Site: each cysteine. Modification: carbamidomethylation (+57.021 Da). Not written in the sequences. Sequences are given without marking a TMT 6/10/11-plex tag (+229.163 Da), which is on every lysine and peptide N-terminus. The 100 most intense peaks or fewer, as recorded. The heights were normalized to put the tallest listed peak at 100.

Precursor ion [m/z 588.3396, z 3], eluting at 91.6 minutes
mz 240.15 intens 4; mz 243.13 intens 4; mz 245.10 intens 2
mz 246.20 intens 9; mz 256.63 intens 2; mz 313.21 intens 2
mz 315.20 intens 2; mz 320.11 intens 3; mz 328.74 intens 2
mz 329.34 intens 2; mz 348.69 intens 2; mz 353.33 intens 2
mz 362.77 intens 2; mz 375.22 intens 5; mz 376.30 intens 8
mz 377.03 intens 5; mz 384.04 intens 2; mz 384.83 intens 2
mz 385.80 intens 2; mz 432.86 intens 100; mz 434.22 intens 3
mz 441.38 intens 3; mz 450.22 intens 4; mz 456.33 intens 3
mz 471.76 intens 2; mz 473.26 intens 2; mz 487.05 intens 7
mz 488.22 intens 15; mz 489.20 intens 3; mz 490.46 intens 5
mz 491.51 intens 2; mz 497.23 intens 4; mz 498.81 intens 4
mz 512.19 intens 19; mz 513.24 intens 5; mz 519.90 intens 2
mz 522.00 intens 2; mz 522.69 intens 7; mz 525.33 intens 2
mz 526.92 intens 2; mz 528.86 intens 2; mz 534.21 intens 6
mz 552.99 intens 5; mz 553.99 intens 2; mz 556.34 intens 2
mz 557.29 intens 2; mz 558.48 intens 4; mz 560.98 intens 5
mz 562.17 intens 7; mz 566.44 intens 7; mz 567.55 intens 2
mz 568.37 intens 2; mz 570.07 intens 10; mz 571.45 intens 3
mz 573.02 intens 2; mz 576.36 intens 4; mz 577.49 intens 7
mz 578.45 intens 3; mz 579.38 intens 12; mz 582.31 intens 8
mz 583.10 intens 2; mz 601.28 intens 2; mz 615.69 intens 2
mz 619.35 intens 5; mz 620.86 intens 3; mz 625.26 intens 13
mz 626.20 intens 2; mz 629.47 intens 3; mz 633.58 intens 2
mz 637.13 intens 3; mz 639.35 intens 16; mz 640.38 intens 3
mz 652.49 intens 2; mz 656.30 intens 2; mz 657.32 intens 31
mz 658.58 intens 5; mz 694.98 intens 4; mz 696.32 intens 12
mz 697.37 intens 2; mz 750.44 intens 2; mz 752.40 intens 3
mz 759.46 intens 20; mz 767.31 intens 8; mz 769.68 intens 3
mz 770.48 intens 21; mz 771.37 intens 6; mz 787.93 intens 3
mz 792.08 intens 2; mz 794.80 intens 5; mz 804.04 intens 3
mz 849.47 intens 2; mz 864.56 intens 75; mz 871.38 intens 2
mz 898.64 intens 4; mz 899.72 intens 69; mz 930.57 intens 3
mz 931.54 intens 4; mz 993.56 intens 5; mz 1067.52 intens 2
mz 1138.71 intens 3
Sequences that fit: {"LLGGSLEPAALHEAR": 0.99}
PTMs: only the fixed ones
Matched intensity: 54%
Protein match: E3 ubiquitin-protein ligase listerin (PAPYR_2249, A0ABQ8UU07)
Protein positions: 167-181
Taxon: Paratrimastix pyriformis
Peak assignments:
246.20  y2+
512.19  y4+
625.26  y5+
696.32  y6+
767.31  y7+
864.56  y8+
432.86  y8++
497.23  y9++
456.33  b2+
657.32  b5+
770.48  b6+
570.07  b10++
759.46  b13++
488.22  y9-H2O++
639.35  b5-H2O+
752.40  b6-H2O+
315.20  a1+
582.31  prec-H2O+++
626.20  y5+ isotope
640.38  b5-H2O+ isotope
697.37  y6+ isotope
771.37  b6+ isotope

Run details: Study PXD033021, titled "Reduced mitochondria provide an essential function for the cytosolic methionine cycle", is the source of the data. The sample comes from Paratrimastix pyriformis. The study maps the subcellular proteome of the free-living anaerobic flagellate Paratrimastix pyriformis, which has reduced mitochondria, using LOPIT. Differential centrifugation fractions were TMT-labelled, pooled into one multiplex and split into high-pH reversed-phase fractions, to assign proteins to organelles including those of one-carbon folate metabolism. The sample: material: cells; tmt channels: differential centrifugation subcellular fractions (LOPIT). Enzymatic digestion was performed using trypsin. The instrument was Orbitrap Fusion, and the fragmentation method was CID. Expect fragment mass errors of up to 0.5 m/z.